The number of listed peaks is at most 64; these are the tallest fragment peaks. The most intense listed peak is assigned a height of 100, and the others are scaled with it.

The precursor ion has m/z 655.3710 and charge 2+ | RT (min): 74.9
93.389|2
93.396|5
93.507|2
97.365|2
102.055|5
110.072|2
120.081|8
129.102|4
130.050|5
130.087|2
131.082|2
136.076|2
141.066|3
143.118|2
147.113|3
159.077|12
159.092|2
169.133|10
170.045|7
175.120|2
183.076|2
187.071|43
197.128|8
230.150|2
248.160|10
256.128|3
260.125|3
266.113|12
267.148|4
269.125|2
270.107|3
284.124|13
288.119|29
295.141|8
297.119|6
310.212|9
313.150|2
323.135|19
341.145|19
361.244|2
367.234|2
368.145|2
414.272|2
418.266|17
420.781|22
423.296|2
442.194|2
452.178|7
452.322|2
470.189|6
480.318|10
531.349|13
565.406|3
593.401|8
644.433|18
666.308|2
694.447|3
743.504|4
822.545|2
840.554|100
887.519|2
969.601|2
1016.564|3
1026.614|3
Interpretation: [Gln->pyro-Glu]-QATGEPVLLGITK 0.99
Modifications: cyclisation to pyroglutamate on the N-terminus; Calculated mass: 1308.7289 Da; Matched intensity: 84%; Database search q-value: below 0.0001
Peaks accounted for: immonium E at 102.055 | y1-18 at 129.102 | y1-17 at 130.087 | internal-TG-28 at 131.082 | internal-TG-18 at 141.066 | y1 at 147.113 | internal-TG at 159.077 | internal-PV-28 at 169.133 | b2 at 183.076 | internal-GE at 187.071 | internal-PV at 197.128 | y2-18 at 230.150 | y2 at 248.160 | a3 at 256.128 | b3-18 at 266.113 | internal-TGE-18 at 270.107 | b3 at 284.124 | internal-TGE at 288.119 | internal-PVL at 310.212 | a4 at 313.150 | b4-18 at 323.135 | b4 at 341.145 | y3 at 361.244 | y4 at 418.266 | y8^2 at 420.781 | internal-PVLL at 423.296 | a5 at 442.194 | b5-18 at 452.178 | b5 at 470.189 | internal-PVLLG at 480.318 | y5 at 531.349 | internal-PVLLGI at 593.401 | y6 at 644.433 | b7 at 666.308 | y7 at 743.504 | y8-18 at 822.545 | y8 at 840.554 | y9 at 969.601 | y10 at 1026.614

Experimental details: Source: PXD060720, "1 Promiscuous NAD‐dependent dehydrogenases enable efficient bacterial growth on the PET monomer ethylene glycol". Source species: Paracoccus denitrificans SD1. Sample details: material: cells. Proteolytic enzyme: trypsin. Setup: Orbitrap Exploris 480, HCD.